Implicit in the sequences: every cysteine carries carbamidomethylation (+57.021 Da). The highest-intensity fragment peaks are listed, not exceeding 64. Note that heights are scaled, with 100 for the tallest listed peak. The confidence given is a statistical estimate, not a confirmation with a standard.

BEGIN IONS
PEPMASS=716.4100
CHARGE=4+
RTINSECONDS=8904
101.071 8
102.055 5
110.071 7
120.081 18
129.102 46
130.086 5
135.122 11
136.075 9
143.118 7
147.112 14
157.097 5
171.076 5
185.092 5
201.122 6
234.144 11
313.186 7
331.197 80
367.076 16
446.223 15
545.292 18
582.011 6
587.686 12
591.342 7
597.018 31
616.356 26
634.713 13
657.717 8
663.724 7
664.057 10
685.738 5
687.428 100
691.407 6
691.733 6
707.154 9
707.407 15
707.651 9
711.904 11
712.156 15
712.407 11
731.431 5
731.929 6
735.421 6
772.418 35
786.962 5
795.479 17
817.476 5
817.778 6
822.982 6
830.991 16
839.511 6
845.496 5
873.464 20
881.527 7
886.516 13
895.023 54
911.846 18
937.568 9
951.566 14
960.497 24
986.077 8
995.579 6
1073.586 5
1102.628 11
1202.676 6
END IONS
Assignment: KGLIPREQGLRLLDAQLSTGGIVDPSK with an M+1 precursor
Estimated confidence: strong, 90%
Modifications: none
Elemental formula: C125H217N37O39
Calculated mass: 2860.6134 Da
Explained intensity: 62%
Cleavages seen: 13 of 26
Protein: Plectin (PLEC, Q15149)
Location: 3259-3285
Protein's organism: Homo sapiens
Neutral mass: 2861.611 Da (M+1 peak)
Order taken from the database: G2-D14
Peaks accounted for:
ion	m/z
imm Q	101.071
imm E	102.055
y1-18	129.102
y1-17	130.086
y1	147.112
y3-18^2+	157.097
internal-PS	185.092
internal-LS	201.122
y2	234.144
y3-18	313.186
y3	331.197
y4	446.223
y5	545.292
b16^3+	597.018
b17^3+	634.713
b18^3+	663.724
b18^3+ 13C	664.057
precursor-17^4+	711.904
precursor-17^4+ 13C	712.156
precursor-17^4+ 13C2	712.407
b21^3+	735.421
y8	772.418
b14-17^2+	786.962
b14^2+	795.479
b15^2+	830.991
y9	873.464
b16-17^2+	886.516
b16^2+	895.023
y26^3+	911.846
b17^2+	951.566
y10	960.497
b18-18^2+	986.077
y11	1073.586
b21^2+	1102.628

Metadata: The sample material stems from Homo sapiens. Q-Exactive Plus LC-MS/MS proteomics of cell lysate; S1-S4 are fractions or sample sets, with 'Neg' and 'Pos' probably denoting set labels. Protein digestion was performed with trypsin. The fragmentation method was HCD.